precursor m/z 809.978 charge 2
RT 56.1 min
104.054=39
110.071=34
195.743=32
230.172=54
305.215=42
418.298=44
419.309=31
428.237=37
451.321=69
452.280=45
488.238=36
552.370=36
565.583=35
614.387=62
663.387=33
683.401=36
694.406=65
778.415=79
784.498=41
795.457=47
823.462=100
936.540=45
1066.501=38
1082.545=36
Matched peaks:
  104.05 imm. M
  305.22 intact tag
  451.32 y1
  452.28 b1
  552.37 y2
  683.40 y3
  694.41 b3
  795.46 a4
  823.46 b4
  936.54 b5
Possible identities:
#1 (+304.21)-FLEEIMTK(+304.21) 99%
Mods: a TMTpro tag on the N-terminus and a TMTpro tag on K8
Elemental formula: C62[13C]14H125N11[15N]4O20S
Intensity explained: 47%
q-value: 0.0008
Protein's organism: Mus musculus
Residues whose order the peaks leave open: L2-E3

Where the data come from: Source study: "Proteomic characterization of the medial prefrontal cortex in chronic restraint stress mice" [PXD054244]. Source organism: Mus musculus. The sample: material: medial prefrontal cortex. Digestion enzyme: trypsin. Tandem mass spectra were obtained on Orbitrap Fusion Lumos.